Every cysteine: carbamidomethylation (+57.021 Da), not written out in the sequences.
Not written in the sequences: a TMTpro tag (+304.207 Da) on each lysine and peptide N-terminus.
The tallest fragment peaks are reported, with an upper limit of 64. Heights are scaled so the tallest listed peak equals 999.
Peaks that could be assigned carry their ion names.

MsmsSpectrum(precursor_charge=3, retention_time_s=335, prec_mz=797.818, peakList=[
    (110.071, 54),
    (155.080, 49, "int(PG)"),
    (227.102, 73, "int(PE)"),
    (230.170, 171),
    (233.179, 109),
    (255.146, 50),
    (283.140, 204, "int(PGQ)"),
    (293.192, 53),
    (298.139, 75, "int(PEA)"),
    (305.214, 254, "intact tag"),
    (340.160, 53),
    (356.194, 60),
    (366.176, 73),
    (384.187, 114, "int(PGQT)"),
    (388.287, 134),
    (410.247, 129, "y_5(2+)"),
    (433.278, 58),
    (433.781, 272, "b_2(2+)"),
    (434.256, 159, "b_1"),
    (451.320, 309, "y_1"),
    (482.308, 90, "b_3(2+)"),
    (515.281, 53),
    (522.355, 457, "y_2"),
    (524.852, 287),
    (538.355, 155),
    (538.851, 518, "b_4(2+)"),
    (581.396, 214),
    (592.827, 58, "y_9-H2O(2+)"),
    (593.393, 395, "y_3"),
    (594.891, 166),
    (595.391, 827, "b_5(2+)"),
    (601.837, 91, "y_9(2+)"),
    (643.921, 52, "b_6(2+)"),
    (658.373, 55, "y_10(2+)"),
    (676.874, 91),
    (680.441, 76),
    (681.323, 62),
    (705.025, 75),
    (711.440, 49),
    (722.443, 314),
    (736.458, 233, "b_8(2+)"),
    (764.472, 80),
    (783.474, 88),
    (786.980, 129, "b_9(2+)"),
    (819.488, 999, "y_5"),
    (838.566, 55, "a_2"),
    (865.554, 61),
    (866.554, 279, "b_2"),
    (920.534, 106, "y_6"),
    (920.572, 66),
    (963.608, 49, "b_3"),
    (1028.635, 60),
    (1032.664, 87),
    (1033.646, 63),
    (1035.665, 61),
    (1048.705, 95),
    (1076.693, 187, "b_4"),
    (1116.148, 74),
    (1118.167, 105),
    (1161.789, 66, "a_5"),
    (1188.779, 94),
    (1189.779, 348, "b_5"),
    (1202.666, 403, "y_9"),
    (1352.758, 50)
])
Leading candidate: EKPLLPGQTPEAAK (very high, 99%)
Monoisotopic mass: 2390.4355 Da; Cleavages seen: 11 of 13; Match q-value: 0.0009; Protein's organism: Homo sapiens; Precursor neutral mass: 2390.432 Da; Peptide ends: one end was not made by the enzyme; Order taken from the database: G7-Q8, P10-E11

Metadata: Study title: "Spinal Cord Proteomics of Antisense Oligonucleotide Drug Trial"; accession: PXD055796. Taxon: Homo sapiens. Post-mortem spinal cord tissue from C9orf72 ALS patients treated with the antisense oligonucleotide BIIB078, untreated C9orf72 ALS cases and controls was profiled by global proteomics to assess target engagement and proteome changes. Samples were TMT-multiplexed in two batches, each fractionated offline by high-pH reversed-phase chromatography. Sample details: run type: fraction series; material: spinal cord tissue; extract: high-pH reversed-phase peptide fraction; fraction: 05. The peptides come from proteins digested with trypsin. The instrument was Orbitrap Astral, and the fragmentation method was HCD.